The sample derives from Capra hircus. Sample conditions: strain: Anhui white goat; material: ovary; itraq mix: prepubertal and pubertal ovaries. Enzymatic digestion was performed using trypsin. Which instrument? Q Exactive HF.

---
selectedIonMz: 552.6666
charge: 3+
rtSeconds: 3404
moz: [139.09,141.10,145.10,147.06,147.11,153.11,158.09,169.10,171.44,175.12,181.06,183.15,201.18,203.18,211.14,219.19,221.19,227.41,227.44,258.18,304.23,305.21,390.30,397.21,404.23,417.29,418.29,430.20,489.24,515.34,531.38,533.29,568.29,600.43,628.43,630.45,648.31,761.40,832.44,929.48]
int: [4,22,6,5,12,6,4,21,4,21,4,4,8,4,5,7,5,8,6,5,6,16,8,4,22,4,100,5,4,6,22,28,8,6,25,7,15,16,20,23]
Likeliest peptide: (itraq8)-LPLVPALDAC(pam)LR (0.70)
Measured neutral mass: 1654.978 Da
Assignments:
y1	175.12
y4	533.29
y5	648.31
y6	761.40
y7	832.44
y8	929.48
b1	418.29
b2	515.34
b3	628.43
y1-17	158.09
a1	390.30
a3	600.43
int. PA-28	141.10
int. PA	169.10
int. PL-28	183.15
int. PL	211.14
int. PALD	397.21